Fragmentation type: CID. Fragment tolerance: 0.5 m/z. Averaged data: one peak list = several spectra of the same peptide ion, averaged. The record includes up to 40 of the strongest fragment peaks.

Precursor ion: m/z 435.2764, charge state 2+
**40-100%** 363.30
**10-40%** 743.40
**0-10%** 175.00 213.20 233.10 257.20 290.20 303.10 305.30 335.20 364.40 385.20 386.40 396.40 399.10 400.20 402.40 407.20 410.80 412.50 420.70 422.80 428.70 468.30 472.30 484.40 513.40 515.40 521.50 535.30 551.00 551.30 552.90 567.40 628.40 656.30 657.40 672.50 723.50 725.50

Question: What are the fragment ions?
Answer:
* 363.30 = y7^2
* 725.50 = y7
* 723.50 = b8
* 402.40 = y4
* 515.40 = y5
* 303.10 = y3
* 468.30 = b5
* 567.40 = b6
* 385.20 = y4-NH3

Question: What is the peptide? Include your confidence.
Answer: GSPLIVGVK
Probability correct: 99%
Competing matches: none